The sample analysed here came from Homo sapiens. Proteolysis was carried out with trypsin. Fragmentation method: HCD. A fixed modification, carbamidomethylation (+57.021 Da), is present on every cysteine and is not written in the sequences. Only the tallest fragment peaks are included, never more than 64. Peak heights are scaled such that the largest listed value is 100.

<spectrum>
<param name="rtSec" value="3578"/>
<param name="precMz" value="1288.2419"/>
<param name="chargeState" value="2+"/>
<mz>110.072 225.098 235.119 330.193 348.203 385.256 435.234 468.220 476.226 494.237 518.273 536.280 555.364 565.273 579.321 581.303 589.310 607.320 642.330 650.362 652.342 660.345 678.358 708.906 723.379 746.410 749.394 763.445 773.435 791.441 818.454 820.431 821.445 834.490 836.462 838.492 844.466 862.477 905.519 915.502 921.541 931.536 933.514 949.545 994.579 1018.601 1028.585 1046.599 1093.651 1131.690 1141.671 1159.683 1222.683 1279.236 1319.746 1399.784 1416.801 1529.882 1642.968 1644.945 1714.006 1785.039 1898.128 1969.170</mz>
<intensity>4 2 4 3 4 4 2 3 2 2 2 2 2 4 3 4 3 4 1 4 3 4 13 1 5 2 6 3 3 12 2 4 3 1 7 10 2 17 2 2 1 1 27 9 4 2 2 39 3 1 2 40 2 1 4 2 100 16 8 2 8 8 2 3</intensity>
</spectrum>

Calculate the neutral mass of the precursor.
Applying (m/z − 1.00728) × 2 yields 2574.469 Da.

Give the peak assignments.
H immonium at 110.072, int HS at 225.098, int PH at 235.119, b3-H2O at 330.193, b3 at 348.203, y3 at 385.256, b4 at 435.234, int PHSTA at 494.237, b5-H2O at 518.273, b5 at 536.280, y5 at 555.364, int PHSTAA at 565.273, a6 at 579.321, b6-H2O at 589.310, b6 at 607.320, a7 at 650.362, b7-H2O at 660.345, b7 at 678.358, y13 2+ at 708.906, a8 at 763.445, b8-H2O at 773.435, b8 at 791.441, y7 at 838.492, b9-H2O at 844.466, b9 at 862.477, a10 at 905.519, b10-H2O at 915.502, b10 at 933.514, y9 at 994.579, a11 at 1018.601, b11-H2O at 1028.585, b11 at 1046.599, y10 at 1093.651, a12 at 1131.690, b12-H2O at 1141.671, b12 at 1159.683, y11 at 1222.683, prec-H2O 2+ at 1279.236, y12 at 1319.746, y13-NH3 at 1399.784, y13 at 1416.801, y14 at 1529.882, y15 at 1642.968, y16 at 1714.006, y17 at 1785.039, y18 at 1898.128, y19 at 1969.170

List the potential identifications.
LPHSTAALAALLPPEVGVPWGLPLR - secure, 99%

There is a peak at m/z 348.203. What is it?
m/z 348.203 is assigned as b3, that is, the first 3 residues (LPH), charge 1+.

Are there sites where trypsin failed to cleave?
No site was missed.